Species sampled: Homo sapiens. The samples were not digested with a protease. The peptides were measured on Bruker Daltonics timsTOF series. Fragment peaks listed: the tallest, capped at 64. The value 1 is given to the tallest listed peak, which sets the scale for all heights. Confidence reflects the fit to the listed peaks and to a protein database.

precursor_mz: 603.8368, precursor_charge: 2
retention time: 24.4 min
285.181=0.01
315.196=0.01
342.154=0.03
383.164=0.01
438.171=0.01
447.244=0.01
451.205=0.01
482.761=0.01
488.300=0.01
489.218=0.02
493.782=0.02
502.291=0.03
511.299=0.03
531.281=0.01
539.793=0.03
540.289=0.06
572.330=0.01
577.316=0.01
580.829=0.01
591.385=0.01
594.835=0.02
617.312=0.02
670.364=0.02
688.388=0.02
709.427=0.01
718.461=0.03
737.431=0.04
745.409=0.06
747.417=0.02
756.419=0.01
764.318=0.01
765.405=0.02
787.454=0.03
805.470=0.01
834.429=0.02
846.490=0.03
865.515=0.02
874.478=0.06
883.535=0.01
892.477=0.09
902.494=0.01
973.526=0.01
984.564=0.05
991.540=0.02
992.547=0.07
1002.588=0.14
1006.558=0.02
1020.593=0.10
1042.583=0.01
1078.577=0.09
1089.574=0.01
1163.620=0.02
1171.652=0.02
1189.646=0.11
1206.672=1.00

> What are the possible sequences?
  KSVFKKFHW, probability 99%

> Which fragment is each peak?
  342.154 y2+ +HW
  489.218 y3+ +F
  617.312 y4+ +K
  745.409 y5+ +K
  892.477 y6+ +F
  991.540 y7+ +V
  1078.577 y8+ +S
  539.793 y8++
  315.196 b3+ +KSV
  718.461 b6+ +FKK
  865.515 b7+ +F
  1002.588 b8+ +H
  531.281 y8-NH3++
  984.564 b8-H2O+
  594.835 precursor-H2O++
  1206.672 precursor+

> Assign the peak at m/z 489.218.
mz=489.218; ion=y3+; description=the last 3 residues (FHW), charge 1+

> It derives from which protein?
SWI/SNF-related matrix-associated actin-dependent regulator of chromatin subfamily A member 1 (SMARCA1, P28370), residues 297 to 305.

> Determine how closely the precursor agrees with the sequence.
Expected m/z 603.8428; deviation -9.9 ppm.